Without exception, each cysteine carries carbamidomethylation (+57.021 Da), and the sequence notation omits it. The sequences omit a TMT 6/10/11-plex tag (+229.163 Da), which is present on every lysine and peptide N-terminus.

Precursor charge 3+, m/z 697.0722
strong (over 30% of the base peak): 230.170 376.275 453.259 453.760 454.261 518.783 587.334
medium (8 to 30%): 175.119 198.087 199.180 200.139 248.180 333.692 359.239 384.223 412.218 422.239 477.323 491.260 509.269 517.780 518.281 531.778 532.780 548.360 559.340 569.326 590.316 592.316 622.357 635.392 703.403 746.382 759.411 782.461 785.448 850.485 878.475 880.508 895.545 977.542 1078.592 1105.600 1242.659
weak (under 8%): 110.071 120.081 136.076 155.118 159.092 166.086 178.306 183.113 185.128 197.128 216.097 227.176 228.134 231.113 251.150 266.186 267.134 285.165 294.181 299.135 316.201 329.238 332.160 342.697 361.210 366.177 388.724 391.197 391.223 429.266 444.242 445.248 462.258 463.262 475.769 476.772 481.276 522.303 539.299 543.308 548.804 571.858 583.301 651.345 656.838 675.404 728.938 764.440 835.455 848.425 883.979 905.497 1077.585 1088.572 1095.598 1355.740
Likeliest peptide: AQGTPPVQSVIFSATK
Chance of being right: 99%
Modified residues: only the fixed ones; Chemical formula: C89[13C]8H159N21[15N]2O27; Matched intensity: 27%; Bond coverage: 10 of 15; Protein: Aminopeptidase NAALADL1 (Naaladl1, Q7M758); Species: Mus musculus; Neutral mass: 2088.195 Da; Order not fixed by the main ion series: A1-Q2, G3-T4, P5-V7, Q8-S9
Fragment ions: 120.081 is F immonium | 230.170 is tag ion | 294.181 is int. PPV | 376.275 is y1 | 412.218 is int. PVQS | 422.239 is int. PPVQ | 429.266 is b2 | 477.323 is y2 | 509.269 is int. PPVQS | 548.360 is y3 | 559.340 is a4 | 569.326 is b4-H2O | 587.334 is b4 | 635.392 is y4 | 782.461 is y5 | 880.508 is b7 | 895.545 is y6 | 1077.585 is b9-H2O | 1078.592 is b9-H2O isotope | 1095.598 is b9

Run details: Organism(s): Mus musculus. Recorded for this sample: material: jejunal tissue. Enzyme: trypsin. The mass spectrometer used was Orbitrap Fusion Lumos, with HCD as the fragmentation method.